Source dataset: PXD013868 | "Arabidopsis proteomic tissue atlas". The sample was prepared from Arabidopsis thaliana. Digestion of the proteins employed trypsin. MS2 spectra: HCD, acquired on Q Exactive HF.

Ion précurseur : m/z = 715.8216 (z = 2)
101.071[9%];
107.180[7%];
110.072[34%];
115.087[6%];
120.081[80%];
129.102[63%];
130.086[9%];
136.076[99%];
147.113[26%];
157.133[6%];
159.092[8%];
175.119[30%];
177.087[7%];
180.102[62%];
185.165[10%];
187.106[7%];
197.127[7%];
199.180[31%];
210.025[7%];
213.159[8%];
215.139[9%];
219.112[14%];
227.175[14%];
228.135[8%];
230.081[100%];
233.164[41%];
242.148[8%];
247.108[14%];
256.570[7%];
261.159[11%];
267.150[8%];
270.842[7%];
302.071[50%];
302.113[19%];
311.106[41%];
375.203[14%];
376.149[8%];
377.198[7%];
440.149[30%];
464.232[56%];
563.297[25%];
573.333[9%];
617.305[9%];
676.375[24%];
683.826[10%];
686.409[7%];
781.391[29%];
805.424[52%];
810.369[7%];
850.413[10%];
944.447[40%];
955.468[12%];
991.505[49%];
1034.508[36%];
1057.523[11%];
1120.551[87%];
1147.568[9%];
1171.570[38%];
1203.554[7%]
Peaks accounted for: 175.119 = y1, 377.198 = y3, 464.232 = y4, 563.297 = y5, 676.375 = y6, 805.424 = y7, 991.505 = y8, 1120.551 = y9, 311.106 = b2, 440.149 = b3, 247.108 = b2-CH4SO, 376.149 = b3-CH4SO, 683.826 = precursor-CH4SO++, 136.076 = imm Y, 159.092 = imm W
Candidates, best first:
1) YM[+15.9949]EWELVSAMR (90%)
Modifications: oxidation on M2
Formula: C63H95N15O19S2
Calculated mass: 1429.6370 Da
Precursor mass error: -5.8 ppm
Matched intensity: 37%
Bond coverage: 8 of 10
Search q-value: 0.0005
Protein match: E3 ubiquitin-protein ligase CHIP (CHIP, Q9SRS9)
Protein positions: 130-140
Species: Arabidopsis thaliana
Measured neutral mass: 1429.629 Da